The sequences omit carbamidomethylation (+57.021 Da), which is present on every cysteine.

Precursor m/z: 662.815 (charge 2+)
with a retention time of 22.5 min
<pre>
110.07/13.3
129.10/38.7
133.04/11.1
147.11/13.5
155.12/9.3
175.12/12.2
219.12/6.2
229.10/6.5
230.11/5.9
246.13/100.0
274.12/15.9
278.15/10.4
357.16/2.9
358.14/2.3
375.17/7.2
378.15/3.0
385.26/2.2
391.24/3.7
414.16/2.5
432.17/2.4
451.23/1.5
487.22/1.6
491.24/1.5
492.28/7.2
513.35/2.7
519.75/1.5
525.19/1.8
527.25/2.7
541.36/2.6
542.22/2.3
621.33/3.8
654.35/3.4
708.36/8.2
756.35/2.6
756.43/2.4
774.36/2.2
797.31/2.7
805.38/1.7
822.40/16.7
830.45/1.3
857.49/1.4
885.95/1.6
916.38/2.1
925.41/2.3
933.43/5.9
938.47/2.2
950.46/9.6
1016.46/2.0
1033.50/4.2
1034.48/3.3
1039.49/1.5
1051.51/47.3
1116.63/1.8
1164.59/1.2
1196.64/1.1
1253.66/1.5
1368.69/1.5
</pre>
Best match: CITQNSETIMK (prob. 99%)
PTMs: only the fixed ones
Calculated monoisotopic mass: 1323.6163 Da
Bond coverage: 10 of 10
From protein: Sodium-dependent neutral amino acid transporter B(0)AT2 (SLC6A15, Q9H2J7)
Protein's organism: Homo sapiens
Neutral mass: 1323.615 Da
Order taken from the database: none
Fragment matches:
m/z 129.10: y1-H2O
m/z 133.04: a1
m/z 147.11: y1
m/z 230.11: internal-TQ
m/z 246.13: a2
m/z 274.12: b2
m/z 278.15: y2
m/z 357.16: b3-H2O
m/z 375.17: b3
m/z 391.24: y3
m/z 432.17: internal-NSET
m/z 492.28: y4
m/z 621.33: y5
m/z 708.36: y6
m/z 805.38: y7-NH3
m/z 822.40: y7
m/z 916.38: b8-H2O
m/z 933.43: y8-NH3
m/z 950.46: y8
m/z 1033.50: y9-H2O
m/z 1034.48: y9-NH3
m/z 1051.51: y9
m/z 1164.59: y10

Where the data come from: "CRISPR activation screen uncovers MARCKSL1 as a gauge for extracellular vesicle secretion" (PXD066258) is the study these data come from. Source organism: Homo sapiens. Proteins were digested with trypsin. Tandem mass spectra were obtained by HCD.